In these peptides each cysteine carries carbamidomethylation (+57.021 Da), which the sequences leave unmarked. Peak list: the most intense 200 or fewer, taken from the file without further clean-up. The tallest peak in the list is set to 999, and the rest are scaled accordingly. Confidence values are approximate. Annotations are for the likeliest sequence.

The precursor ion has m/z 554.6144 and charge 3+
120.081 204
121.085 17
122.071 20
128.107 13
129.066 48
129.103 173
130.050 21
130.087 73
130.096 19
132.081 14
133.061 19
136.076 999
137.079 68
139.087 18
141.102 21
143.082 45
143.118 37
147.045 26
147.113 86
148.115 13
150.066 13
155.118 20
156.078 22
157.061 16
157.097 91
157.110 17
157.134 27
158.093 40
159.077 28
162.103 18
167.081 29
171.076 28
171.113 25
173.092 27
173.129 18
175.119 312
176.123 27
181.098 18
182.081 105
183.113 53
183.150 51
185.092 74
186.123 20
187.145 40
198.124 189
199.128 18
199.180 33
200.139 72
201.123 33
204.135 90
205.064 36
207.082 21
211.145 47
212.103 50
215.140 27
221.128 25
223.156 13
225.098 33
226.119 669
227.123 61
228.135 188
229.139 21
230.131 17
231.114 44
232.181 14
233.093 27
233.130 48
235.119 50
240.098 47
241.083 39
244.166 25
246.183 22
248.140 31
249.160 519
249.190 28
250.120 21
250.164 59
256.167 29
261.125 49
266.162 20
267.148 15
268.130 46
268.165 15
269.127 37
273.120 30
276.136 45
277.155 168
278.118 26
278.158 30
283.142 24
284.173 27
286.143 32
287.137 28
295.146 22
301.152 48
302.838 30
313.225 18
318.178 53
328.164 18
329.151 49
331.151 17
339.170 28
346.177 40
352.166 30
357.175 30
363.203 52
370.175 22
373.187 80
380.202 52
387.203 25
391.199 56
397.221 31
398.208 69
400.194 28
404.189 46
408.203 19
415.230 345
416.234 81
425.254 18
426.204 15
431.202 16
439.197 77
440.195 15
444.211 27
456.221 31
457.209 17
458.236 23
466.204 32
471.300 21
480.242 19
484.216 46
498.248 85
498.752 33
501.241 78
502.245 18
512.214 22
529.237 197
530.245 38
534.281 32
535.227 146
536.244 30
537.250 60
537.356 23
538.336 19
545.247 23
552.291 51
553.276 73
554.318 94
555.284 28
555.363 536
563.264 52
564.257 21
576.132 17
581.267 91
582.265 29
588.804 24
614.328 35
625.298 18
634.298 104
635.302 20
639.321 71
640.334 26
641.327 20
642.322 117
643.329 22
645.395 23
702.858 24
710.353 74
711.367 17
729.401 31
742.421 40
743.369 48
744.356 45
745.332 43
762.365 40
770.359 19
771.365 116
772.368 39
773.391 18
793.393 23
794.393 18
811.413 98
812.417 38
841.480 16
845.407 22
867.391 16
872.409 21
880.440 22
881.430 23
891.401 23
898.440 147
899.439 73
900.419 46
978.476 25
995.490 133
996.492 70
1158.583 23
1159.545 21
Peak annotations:
y1-H2O	129.103
y1-NH3	130.087
immonium Y	136.076
immonium Y 13C	137.079
y1	147.113
y1 13C	148.115
y2-H2O	186.123
a3	200.139
y2	204.135
b3	228.135
b3 13C	229.139
internal PNG	269.127
y3-NH3	301.152
y3	318.178
internal PSTA	357.175
a4	363.203
b4-H2O	373.187
b4	391.199
y4-H2O	397.221
y4-NH3	398.208
y4	415.230
y4 13C	416.234
internal PSTAS	444.211
y10++	498.248
y10++ 13C	498.752
y5	552.291
internal PSTASH	581.267
internal PSTASH 13C	582.265
y6	639.321
y7	710.353
y8-H2O	793.393
y8-H2O 13C	794.393
y8	811.413
y8 13C	812.417
y9-H2O	880.440
y9	898.440
y9 13C	899.439
y10-NH3	978.476
y10	995.490
y10 13C	996.492
Proposed peptide: GGIYIYPSTASHPNGK 0.99
PTMs: none; Chemical formula: C75H112N20O23; Error: +0.3 ppm; Backbone bonds with an ion: 12 of 15; From protein: Fructose-1,6-bisphosphatase class 1 (fbp, B4F298); Measured neutral mass: 1660.821 Da; Stretches of unproven order: G1-I3, I5-Y6

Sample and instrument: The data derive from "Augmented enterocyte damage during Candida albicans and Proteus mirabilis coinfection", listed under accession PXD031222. The study covers Candida albicans and Proteus mirabilis HI4320. Conditions of this sample: strain: HI4320; medium: KBM cell culture medium; treatment: none (unconditioned medium); time: 5 h. Enzyme used for proteolysis: trypsin. The instrument used was Q Exactive HF.